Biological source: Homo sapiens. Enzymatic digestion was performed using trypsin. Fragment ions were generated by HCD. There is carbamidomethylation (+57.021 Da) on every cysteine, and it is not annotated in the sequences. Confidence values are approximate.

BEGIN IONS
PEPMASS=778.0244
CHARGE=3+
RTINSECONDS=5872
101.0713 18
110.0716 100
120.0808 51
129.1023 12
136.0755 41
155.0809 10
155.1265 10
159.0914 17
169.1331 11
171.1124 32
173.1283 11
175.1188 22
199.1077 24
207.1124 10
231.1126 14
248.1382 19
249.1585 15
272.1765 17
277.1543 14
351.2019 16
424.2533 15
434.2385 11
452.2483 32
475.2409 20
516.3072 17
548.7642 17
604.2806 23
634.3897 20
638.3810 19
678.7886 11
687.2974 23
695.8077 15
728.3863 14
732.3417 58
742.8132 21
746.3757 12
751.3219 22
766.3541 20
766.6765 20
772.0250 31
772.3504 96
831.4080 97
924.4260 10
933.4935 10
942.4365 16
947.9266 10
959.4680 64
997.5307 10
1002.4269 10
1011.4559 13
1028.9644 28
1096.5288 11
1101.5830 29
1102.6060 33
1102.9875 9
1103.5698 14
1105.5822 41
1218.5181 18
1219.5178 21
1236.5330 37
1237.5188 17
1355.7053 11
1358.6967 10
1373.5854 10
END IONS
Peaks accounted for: 175.1188 (y_1); 475.2409 (y_3); 604.2806 (y_4); 732.3417 (y_5); 831.4080 (y_6); 959.4680 (y_7); 1096.5288 (y_8); 548.7642 (y_8^2); 1028.9644 (y_15^2); 1002.4269 (b_7); 1236.5330 (b_9); 1373.5854 (b_10); 687.2974 (b_10^2); 751.3219 (b_11^2); 942.4365 (y_7-NH3); 1218.5181 (b_9-H2O); 678.7886 (b_10-NH3^2); 742.8132 (b_11-NH3^2); 101.0713 (a_1); 248.1382 (a_2); 772.0250 (p-H2O^3); 772.3504 (p-NH3^3); 110.0716 (immonium H); 120.0808 (immonium F); 136.0755 (immonium Y); 159.0914 (immonium W); 1219.5178 (b_9-H2O+i)
Match: QFYYRDEFSHQVQEWNR (secure)
Modified residues: none
Chemical formula: C106H142N30O31
Monoisotopic mass: 2331.0457 Da
Backbone bonds with an ion: 9 of 16
Protein match: Transcription elongation factor SPT6 (SUPT6H, Q7KZ85)
Residues: 691-707
Residues whose order the peaks leave open: Q1-F2, Y3-E7, F8-S9, W15-N16